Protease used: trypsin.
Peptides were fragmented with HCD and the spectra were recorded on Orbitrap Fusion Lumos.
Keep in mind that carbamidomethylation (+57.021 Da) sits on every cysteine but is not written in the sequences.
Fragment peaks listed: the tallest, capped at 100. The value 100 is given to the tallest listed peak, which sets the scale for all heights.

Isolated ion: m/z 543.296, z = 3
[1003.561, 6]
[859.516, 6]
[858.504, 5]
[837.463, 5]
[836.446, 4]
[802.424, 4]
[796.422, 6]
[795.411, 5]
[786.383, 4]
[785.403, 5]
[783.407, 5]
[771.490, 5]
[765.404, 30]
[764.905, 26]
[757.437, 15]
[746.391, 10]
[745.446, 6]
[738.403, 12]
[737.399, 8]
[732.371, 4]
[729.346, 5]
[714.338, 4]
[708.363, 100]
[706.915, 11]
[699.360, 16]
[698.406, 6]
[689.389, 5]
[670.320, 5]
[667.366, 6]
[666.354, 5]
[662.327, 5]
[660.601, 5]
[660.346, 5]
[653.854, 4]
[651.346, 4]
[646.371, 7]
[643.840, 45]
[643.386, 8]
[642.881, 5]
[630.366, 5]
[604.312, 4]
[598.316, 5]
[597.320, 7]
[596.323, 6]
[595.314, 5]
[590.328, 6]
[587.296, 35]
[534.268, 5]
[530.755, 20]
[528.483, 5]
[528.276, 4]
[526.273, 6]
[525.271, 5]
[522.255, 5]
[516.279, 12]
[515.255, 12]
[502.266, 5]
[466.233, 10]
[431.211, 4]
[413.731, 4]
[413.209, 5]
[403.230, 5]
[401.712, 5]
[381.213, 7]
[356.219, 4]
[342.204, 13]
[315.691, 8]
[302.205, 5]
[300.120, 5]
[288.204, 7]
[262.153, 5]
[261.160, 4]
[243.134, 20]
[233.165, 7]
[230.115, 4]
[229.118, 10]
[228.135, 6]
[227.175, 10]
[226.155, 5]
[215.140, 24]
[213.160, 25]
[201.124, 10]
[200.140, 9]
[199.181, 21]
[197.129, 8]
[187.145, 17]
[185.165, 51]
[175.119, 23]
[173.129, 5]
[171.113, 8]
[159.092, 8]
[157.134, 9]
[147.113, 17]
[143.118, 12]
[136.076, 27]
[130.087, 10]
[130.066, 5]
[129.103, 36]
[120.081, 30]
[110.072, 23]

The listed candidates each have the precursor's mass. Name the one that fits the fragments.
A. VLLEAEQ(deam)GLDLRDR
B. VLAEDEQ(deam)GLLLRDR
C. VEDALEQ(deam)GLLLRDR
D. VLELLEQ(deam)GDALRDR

Answer: D
Matched b and y ions: 5 for A, 5 for B, 4 for C and 13 for D.

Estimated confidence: high, 98%
Peak annotations: y1 = 175.12, a2 = 185.17, b2 = 213.16, y5^2 = 315.69, b3 = 342.20, LEL internal = 356.22, y7^2 = 401.71, y8^2 = 466.23, y9^2 = 530.76, y10^2 = 587.30, y5 = 630.37, y11^2 = 643.84, y12-H2O^2 = 699.36, y12^2 = 708.36, y13^2 = 764.91, y13^2 isotope = 765.40, y7 = 802.42